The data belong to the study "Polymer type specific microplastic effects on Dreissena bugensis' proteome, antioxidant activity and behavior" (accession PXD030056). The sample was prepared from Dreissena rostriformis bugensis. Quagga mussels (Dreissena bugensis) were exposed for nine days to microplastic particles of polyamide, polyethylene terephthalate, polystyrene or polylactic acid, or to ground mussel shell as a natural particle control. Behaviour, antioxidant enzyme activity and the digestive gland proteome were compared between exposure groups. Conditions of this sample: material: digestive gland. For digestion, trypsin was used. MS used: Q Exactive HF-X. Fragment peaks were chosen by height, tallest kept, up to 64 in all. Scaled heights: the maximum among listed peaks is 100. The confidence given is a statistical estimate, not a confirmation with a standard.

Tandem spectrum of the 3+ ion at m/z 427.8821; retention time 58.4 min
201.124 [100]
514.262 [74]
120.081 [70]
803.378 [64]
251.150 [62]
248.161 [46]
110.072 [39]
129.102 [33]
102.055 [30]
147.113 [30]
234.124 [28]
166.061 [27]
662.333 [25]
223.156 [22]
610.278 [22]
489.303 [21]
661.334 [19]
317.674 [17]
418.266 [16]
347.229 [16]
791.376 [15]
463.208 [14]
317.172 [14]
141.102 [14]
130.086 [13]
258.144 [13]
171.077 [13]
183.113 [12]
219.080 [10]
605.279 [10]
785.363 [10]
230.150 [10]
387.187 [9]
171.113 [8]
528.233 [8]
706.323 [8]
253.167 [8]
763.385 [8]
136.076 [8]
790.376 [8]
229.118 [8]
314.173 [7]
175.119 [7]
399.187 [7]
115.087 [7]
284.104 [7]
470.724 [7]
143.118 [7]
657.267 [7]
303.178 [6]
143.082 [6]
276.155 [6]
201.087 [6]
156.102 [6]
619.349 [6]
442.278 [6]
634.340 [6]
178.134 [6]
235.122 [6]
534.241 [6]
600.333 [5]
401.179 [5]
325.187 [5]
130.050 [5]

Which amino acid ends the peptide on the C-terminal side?
K (lysine).

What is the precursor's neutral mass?
Subtract 1.00728 from the m/z and multiply the result by 3: 1280.624 Da.

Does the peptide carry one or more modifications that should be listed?
No.

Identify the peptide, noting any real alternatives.
DLLHPTAEEEK
Certainty: very strong

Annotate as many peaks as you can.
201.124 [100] a2
514.262 [74] ?
120.081 [70] ?
803.378 [64] y7
251.150 [62] ?
248.161 [46] ?
110.072 [39] Imm-H
129.102 [33] y1-H2O
102.055 [30] Imm-E
147.113 [30] y1
234.124 [28] ?
166.061 [27] ?
662.333 [25] ?
223.156 [22] ?
610.278 [22] ?
489.303 [21] ?
661.334 [19] ?
317.674 [17] ?
418.266 [16] ?
347.229 [16] ?
791.376 [15] ?
463.208 [14] ?
317.172 [14] ?
141.102 [14] ?
130.086 [13] y1-NH3
258.144 [13] y2-H2O
171.077 [13] ?
183.113 [12] ?
219.080 [10] ?
605.279 [10] y5
785.363 [10] y7-H2O
230.150 [10] ?
387.187 [9] y3-H2O
171.113 [8] ?
528.233 [8] int PTAEE
706.323 [8] y6
253.167 [8] ?
763.385 [8] ?
136.076 [8] ?
790.376 [8] ?
229.118 [8] b2
314.173 [7] ?
175.119 [7] ?
399.187 [7] int PTAE
115.087 [7] ?
284.104 [7] ?
470.724 [7] y8(2+)
143.118 [7] ?
657.267 [7] ?
303.178 [6] ?
143.082 [6] ?
276.155 [6] y2
201.087 [6] ?
156.102 [6] ?
619.349 [6] ?
442.278 [6] ?
634.340 [6] ?
178.134 [6] ?
235.122 [6] ?
534.241 [6] y4
600.333 [5] ?
401.179 [5] ?
325.187 [5] ?
130.050 [5] ?

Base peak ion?
The ion a2 gives the peak at m/z 201.124; it corresponds to the first 2 residues (DL), charge 1+, minus CO.